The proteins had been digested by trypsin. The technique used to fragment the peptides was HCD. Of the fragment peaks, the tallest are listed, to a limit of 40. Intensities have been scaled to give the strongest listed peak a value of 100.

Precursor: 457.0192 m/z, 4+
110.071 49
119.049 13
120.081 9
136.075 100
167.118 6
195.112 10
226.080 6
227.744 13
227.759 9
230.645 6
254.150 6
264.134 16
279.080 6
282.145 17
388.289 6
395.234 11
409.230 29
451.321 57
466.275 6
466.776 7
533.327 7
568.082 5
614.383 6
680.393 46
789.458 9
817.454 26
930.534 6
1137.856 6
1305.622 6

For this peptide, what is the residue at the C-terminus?
Lysine (K)

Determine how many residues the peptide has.
10 amino acid residues.

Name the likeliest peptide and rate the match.
(+304.21)-DLFHIPPSYK(+304.21) (confidence 0.99)

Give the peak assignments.
imm(H)	110.071
imm(F)	120.081
imm(Y)	136.075
internal-PP-CO	167.118
internal-PP	195.112
internal-PPS-H2O	264.134
internal-PPS	282.145
b4^2	409.230
y1	451.321
b2	533.327
y2	614.383
b3	680.393
a4	789.458
b4	817.454
b5	930.534